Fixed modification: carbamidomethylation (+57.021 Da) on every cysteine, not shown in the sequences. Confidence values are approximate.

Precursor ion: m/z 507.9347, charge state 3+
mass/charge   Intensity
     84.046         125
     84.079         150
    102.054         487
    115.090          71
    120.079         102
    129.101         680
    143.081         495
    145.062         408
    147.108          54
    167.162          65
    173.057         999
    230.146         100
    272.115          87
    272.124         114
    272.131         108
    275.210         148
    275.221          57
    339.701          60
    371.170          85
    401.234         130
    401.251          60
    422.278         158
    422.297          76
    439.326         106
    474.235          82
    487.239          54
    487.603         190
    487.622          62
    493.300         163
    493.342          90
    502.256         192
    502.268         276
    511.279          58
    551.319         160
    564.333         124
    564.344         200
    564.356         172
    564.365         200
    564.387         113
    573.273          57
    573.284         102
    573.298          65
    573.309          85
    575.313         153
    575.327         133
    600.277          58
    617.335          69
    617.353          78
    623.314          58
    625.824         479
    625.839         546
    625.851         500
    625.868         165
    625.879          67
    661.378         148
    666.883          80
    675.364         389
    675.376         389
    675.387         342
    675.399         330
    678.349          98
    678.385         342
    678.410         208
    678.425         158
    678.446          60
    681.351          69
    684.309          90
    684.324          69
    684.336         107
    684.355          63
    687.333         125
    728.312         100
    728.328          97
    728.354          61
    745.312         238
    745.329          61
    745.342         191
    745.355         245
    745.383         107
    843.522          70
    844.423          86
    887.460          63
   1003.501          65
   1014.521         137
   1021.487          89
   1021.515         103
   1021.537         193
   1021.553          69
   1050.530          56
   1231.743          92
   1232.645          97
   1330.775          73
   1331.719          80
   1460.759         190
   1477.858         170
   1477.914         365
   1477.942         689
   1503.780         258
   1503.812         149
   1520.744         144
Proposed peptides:
  (+43.01)-EVTKDEVNAAFKK, probability 90%
Mods: carbamylation on the N-terminus; Monoisotopic mass: 1520.7835 Da; Precursor mass error: -0.8 ppm; Matched intensity: 33%; Bond coverage: 9 of 12; Measured neutral mass: 1520.782 Da
Interpreted peaks: y2+ = 275.210 | y3+ = 422.278 | y5+ = 564.356 | y6+ = 678.385 | y6++ = 339.701 | y9+ = 1021.537 | y9++ = 511.279 | y10++ = 575.313 | y11++ = 625.839 | y12++ = 675.376 | b1+ = 173.057 | b2+ = 272.124 | b6+ = 745.342 | y6-NH3+ = 661.378 | y9-H2O++ = 502.268 | y11-H2O+ = 1232.645 | y11-NH3++ = 617.335 | y12-H2O+ = 1331.719 | b6-NH3+ = 728.312 | a1+ = 145.062 | prec-NH3+++ = 502.256 | immonium E-H2O = 84.046 | immonium E = 102.054 | immonium F = 120.079

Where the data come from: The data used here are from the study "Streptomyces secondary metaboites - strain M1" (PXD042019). organism=Streptomyces globisporus. Conditions of this sample: strain: M1 (rhizosphere isolate); material: mycelium (intracellular proteins); time: 3 days; extract: tryptic/Lys-C peptides of TCA-precipitated protein. The sample was digested using trypsin. The mass spectrometer used for acquisition was TripleTOF 5600.